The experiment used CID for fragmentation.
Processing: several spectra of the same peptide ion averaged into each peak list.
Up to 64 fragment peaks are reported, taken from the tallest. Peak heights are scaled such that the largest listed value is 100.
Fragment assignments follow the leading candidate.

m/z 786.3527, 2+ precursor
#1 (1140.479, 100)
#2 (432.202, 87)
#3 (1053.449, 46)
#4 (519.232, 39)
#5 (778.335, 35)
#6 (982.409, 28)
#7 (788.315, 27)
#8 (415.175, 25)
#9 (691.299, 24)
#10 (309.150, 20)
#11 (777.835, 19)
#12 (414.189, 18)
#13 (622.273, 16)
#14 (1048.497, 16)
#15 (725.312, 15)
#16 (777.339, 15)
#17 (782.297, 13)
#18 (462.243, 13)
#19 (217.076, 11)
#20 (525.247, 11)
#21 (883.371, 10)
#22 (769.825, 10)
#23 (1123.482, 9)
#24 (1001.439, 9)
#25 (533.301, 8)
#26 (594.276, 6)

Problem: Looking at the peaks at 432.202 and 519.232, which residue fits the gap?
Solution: Gap 87.030: serine (S), residue mass 87.032.

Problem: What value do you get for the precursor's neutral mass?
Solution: 1570.691 Da [(m/z − 1.00728) × 2].

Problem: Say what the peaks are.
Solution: 1140.479 -> b9, 432.202 -> y4, 1053.449 -> b8, 519.232 -> y5, 778.335 -> precursor-NH3(2+) M+1, 982.409 -> b7, 415.175 -> y4-NH3, 777.835 -> precursor-NH3(2+), 414.189 -> y4-H2O, 622.273 -> b4, 725.312 -> b12-NH3(2+), 777.339 -> precursor-H2O(2+), 782.297 -> b5, 462.243 -> b3, 217.076 -> y2-NH3, 594.276 -> a4

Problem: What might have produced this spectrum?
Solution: KWFC(cam)C(cam)VTASPTQS (99%)

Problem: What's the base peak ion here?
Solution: The signal at m/z 1140.479 is annotated b9: the first 9 residues (KWFCCVTAS), charge 1+.

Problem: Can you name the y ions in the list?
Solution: y4 and y5.

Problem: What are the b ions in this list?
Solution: b3, b4, b5, b7, b8 and b9.

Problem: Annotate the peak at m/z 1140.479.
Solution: The ion at m/z 1140.479 is b9, corresponding to the first 9 residues (KWFCCVTAS), charge 1+.